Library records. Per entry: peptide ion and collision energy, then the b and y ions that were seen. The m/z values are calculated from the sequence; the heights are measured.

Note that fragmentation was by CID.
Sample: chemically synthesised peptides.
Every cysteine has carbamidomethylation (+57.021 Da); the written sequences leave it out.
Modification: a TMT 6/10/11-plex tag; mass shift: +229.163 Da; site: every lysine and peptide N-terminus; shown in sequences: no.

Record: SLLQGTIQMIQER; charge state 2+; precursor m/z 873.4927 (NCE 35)
304.162: 1 <y2>
317.202: 32 <b1>
402.705: 17 <y6 2+>
430.286: 71 <b2>
432.220: 17 <y3>
459.247: 3 <y7 2+>
543.370: 67 <b3>
545.304: 21 <y4>
602.311: 5 <y10 2+>
671.429: 75 <b4>
676.345: 21 <y5>
715.395: 7 <y12 2+>
728.450: 33 <b5>
804.403: 49 <y6>
829.498: 48 <b6>
917.487: 23 <y7>
942.582: 25 <b7>
1018.535: 37 <y8>
1070.641: 37 <b8>
1075.556: 100 <y9>
1201.681: 28 <b9>
1203.615: 77 <y10>
1314.765: 35 <b10>
1316.699: 61 <y11>
1429.783: 25 <y12>
1442.824: 13 <b11>
1571.866: 40 <b12>

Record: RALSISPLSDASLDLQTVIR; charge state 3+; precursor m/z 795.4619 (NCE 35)
288.203: 1 <y2>
329.216: 3 <b4 2+>
386.271: 3 <b1>
387.271: 3 <y3>
422.748: 3 <y7 2+>
429.274: 7 <b6 2+>
457.308: 1 <b2>
477.800: 3 <b7 2+>
479.290: 4 <y8 2+>
488.319: 13 <y4>
522.806: 3 <y9 2+>
534.342: 31 <b8 2+>
558.325: 4 <y10 2+>
570.393: 6 <b3>
577.858: 16 <b9 2+>
616.378: 31 <y5>
635.372: 100 <b10 2+>
657.424: 13 <b4>
659.354: 28 <y12 2+>
670.890: 57 <b11 2+>
714.406: 41 <b12 2+>
715.896: 12 <y13 2+>
729.462: 47 <y6>
764.422: 22 <y14 2+>
770.509: 69 <b5>
807.938: 4 <y15 2+>
828.462: 79 <b14 2+>
844.489: 53 <y7>
857.541: 24 <b6>
864.481: 4 <y16 2+>
885.004: 26 <b15 2+>
907.997: 6 <y17 2+>
949.033: 16 <b16 2+>
954.593: 7 <b7>
957.573: 29 <y8>
964.539: 7 <y18 2+>
999.557: 9 <b17 2+>
1044.605: 46 <y9>
1049.091: 9 <b18 2+>
1067.677: 10 <b8>
1105.633: 21 <b19 2+>
1115.642: 53 <y10>
1230.669: 10 <y11>
1269.736: 7 <b10>
1317.701: 16 <y12>
1340.774: 3 <b11>
1430.785: 4 <y13>
1527.838: 3 <y14>

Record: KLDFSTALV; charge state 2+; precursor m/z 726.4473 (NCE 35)
481.807: 3 <b4 2+>
525.323: 6 <b5 2+>
575.847: 27 <b6 2+>
587.428: 2 <b1>
611.366: 83 <b7 2+>
637.356: 1 <y6>
667.908: 100 <b8 2+>
700.512: 2 <b2>
815.539: 6 <b3>
962.608: 2 <b4>
1049.640: 2 <b5>
1150.687: 1 <b6>
1221.724: 4 <b7>

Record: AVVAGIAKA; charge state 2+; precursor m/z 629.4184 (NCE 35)
301.207: 55 <b1>
400.276: 83 <b2>
429.784: 1 <y7 2+>
447.313: 32 <y2>
499.344: 79 <b3>
518.350: 61 <y3>
570.381: 84 <b4>
584.895: 100 <b8 2+>
688.456: 86 <y5>
740.487: 41 <b6>
759.493: 96 <y6>
811.524: 25 <b7>
858.561: 88 <y7>
957.629: 45 <y8>

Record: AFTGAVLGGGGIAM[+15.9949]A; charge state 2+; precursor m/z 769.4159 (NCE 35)
237.090: 8 <y2>
301.207: 6 <b1>
308.127: 18 <y3>
421.212: 4 <y4>
448.276: 6 <b2>
478.233: 6 <y5>
535.254: 10 <y6>
549.323: 10 <b3>
592.276: 16 <y7>
606.345: 6 <b4>
649.297: 76 <y8>
677.382: 35 <b5>
762.381: 8 <y9>
776.450: 35 <b6>
861.450: 12 <y10>
889.534: 100 <b7>
932.487: 2 <y11>
946.556: 24 <b8>
989.508: 6 <y12>
1003.577: 20 <b9>
1060.599: 12 <b10>
1090.556: 6 <y13>
1117.620: 14 <b11>
1230.704: 57 <b12>
1237.625: 4 <y14>
1301.741: 41 <b13>

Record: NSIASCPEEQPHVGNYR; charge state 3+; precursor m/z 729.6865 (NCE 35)
338.182: 6 <y2>
344.213: 3 <b1>
373.191: 14 <y6 2+>
421.717: 35 <y7 2+>
431.245: 6 <b2>
452.225: 4 <y3>
485.746: 7 <y8 2+>
509.247: 49 <y4>
544.329: 15 <b3>
550.268: 15 <y9 2+>
608.315: 34 <y5>
614.789: 13 <y10 2+>
615.366: 28 <b4>
663.315: 48 <y11 2+>
702.398: 37 <b5>
743.331: 6 <y12 2+>
745.374: 13 <y6>
786.847: 6 <y13 2+>
790.372: 42 <b12 2+>
822.365: 21 <y14 2+>
839.906: 30 <b13 2+>
842.427: 100 <y7>
862.429: 82 <b6>
868.417: 7 <b14 2+>
878.907: 3 <y15 2+>
925.439: 8 <b15 2+>
959.482: 3 <b7>
970.485: 13 <y8>
1006.970: 7 <b16 2+>
1088.524: 18 <b8>
1099.528: 7 <y9>
1217.567: 14 <b9>
1228.571: 3 <y10>
1325.623: 11 <y11>
1345.625: 21 <b10>

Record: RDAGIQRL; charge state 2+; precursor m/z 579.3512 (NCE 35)
288.203: 2 <y2>
329.206: 1 <y6 2+>
386.271: 18 <b1>
416.262: 3 <y3>
435.753: 3 <b6 2+>
501.298: 71 <b2>
513.804: 100 <b7 2+>
529.346: 4 <y4>
572.335: 6 <b3>
586.367: 1 <y5>
657.404: 65 <y6>
742.441: 2 <b5>
772.431: 22 <y7>
870.500: 4 <b6>

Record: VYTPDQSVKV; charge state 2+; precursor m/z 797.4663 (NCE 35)
329.239: 34 <b1>
452.769: 2 <y6 2+>
475.344: 25 <y2>
492.302: 48 <b2>
501.295: 4 <y7 2+>
551.819: 1 <y8 2+>
574.413: 11 <y3>
593.350: 59 <b3>
633.351: 2 <y9 2+>
661.445: 14 <y4>
690.402: 7 <b4>
738.927: 64 <b9 2+>
789.503: 35 <y5>
805.429: 41 <b5>
904.530: 6 <y6>
933.488: 9 <b6>
1001.583: 100 <y7>
1020.520: 8 <b7>
1102.631: 37 <y8>
1119.588: 13 <b8>
1265.694: 56 <y9>

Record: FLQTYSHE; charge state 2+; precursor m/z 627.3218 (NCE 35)
268.111: 1 <y4 2+>
285.119: 30 <y2>
318.635: 1 <y5 2+>
372.151: 22 <y3>
377.239: 6 <b1>
382.664: 2 <y6 2+>
439.206: 2 <y7 2+>
490.323: 11 <b2>
535.215: 8 <y4>
553.795: 32 <b7 2+>
636.262: 5 <y5>
719.429: 31 <b4>
764.321: 2 <y6>
877.405: 5 <y7>
882.492: 62 <b5>
969.524: 100 <b6>